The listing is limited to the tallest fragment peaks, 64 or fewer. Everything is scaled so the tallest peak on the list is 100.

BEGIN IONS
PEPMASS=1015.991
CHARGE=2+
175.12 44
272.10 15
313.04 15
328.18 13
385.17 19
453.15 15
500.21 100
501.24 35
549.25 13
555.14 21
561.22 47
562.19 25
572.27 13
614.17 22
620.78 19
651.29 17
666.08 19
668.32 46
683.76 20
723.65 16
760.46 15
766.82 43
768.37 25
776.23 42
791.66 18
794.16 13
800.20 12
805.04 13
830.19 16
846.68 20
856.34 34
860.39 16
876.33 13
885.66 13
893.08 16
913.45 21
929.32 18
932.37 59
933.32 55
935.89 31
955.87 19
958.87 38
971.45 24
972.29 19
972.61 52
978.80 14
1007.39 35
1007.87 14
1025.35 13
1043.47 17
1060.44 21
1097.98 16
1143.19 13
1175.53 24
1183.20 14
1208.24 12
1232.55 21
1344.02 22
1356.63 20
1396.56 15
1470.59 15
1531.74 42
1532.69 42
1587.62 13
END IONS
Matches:
* DRLN(+0.98)GGAGNDILTGDASIDR, 0.90
Molecular formula: C81H135N27O34
Calculated mass: 2029.9665 Da
Bonds covered: 9 of 19
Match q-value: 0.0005
Protein match: Hemolysin-type calcium-binding region (Tery_3467, Q10YW6)
Protein's organism: Trichodesmium erythraeum
Observed mass: 2029.967 Da
Residues whose order the peaks leave open: A7-N9, I11-D15, A16-D19
Annotation: y1 = 175.12; b2 = 272.10; b3 = 385.17; b4 = 500.21; b4 isotope = 501.24; y5 = 561.22; b6 = 614.17; b7-NH3 = 668.32; y16++ = 766.82; b9 = 856.34; y19++ = 958.87; b10 = 971.45; b10 isotope = 972.29; y10-NH3 = 1043.47; y10 = 1060.44; y11 = 1175.53; b15 = 1470.59; y16 = 1531.74; y16 isotope = 1532.69

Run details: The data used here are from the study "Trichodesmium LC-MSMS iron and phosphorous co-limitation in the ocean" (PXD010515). Biological source: Trichodesmium erythraeum IMS101. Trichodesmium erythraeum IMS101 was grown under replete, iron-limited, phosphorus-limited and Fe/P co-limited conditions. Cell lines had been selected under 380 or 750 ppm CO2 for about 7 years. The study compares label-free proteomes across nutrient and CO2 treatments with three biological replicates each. The sample: strain: IMS101. The proteins were cleaved with trypsin. The peptides were measured on Orbitrap Fusion. MS2 resolution: low (0.5 m/z tolerance).